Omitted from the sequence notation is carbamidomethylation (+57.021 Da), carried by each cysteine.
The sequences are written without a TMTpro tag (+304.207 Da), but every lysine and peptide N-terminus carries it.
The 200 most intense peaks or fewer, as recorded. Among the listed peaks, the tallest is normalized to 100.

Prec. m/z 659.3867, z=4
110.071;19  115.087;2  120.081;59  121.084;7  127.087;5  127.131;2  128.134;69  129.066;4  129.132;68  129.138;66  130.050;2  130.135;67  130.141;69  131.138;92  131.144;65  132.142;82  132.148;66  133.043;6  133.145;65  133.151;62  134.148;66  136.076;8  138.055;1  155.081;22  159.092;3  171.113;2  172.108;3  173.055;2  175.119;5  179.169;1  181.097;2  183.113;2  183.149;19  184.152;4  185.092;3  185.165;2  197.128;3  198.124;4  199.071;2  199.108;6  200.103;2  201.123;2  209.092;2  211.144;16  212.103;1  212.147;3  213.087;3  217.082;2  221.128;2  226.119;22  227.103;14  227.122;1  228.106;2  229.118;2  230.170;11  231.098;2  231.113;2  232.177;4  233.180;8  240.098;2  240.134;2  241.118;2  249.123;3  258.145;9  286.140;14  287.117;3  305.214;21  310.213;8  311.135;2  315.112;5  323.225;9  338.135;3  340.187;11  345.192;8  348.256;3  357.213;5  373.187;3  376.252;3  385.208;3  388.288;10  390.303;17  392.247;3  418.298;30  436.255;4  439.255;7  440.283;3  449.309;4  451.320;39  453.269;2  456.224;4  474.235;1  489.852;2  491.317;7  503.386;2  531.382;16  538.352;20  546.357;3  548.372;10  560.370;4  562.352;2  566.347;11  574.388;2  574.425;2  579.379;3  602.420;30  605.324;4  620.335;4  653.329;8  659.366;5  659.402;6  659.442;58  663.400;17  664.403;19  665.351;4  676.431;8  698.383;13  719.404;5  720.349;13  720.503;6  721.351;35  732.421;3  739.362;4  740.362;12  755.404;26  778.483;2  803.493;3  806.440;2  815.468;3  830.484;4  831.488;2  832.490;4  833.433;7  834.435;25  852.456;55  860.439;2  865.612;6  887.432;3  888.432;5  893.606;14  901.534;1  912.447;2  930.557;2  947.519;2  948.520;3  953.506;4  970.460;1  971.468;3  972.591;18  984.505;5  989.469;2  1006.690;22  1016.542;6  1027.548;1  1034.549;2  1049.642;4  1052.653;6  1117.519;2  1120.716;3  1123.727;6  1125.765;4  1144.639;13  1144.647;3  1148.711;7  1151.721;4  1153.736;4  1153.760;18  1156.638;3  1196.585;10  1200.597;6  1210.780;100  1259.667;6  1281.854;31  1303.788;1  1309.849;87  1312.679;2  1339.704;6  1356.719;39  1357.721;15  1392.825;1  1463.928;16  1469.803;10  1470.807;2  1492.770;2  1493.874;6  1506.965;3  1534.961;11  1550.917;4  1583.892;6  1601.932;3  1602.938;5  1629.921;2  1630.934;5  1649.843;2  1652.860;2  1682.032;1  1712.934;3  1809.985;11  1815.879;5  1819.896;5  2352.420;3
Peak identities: y1 = 451.320, y2 = 538.352, y3 = 698.383, y4 = 755.404, y5 = 852.456, y6 = 953.506, b3 = 893.606, b4 = 1006.690, b5 = 1153.760, b6 = 1210.780, b7 = 1309.849, b9 = 1463.928, b10 = 1534.961, b11 = 1682.032, a3 = 865.612, a5 = 1125.765, a7 = 1281.854, a10 = 1506.965, internal PGA = 226.119, internal PGC = 315.112, internal PGAF = 373.187, internal PGAFT = 474.235, imm. F = 120.081, imm. C(cam) = 133.043, whole tag = 305.214, reporter ion = 127.131, reporter ion = 128.134, reporter ion = 129.132, reporter ion = 129.138, reporter ion = 130.135, reporter ion = 130.141, reporter ion = 131.138, reporter ion = 131.144, reporter ion = 132.142, reporter ion = 132.148, reporter ion = 133.145, reporter ion = 133.151, reporter ion = 134.148, imm. F 13C = 121.084, internal PGA 13C = 227.122
Interpretation: KGVLFGVPGAFTPGCSK (0.99)
Modified residues: only the fixed ones
Molecular formula: C103[13C]21H199N23[15N]6O30S
Mass error: -0.3 ppm
Intensity explained: 59%
Protein: Peroxiredoxin-5, mitochondrial (Prdx5, Q9R063)
Observed mass: 2633.518 Da
Further peaks fit a co-eluting peptide: ANDDLLSEFPDK (3+, m/z 658.02): y2 = 566.347, b3 = 605.324, y3 = 663.400, b4 = 720.349, b5 = 833.433

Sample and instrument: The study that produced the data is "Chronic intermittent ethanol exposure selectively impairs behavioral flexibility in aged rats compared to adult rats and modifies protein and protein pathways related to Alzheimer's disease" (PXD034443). Organism of origin: Rattus norvegicus. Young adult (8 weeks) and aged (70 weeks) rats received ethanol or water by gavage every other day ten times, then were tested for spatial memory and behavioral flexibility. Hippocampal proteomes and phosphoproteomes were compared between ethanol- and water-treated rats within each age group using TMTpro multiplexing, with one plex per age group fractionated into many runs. Sample conditions: material: hippocampus; time: aged (70 weeks old at start); tmt mix: ethanol gavage and water gavage rats; fraction: 17. Proteins were proteolysed with trypsin. Measurements were performed with Q Exactive HF as the instrument.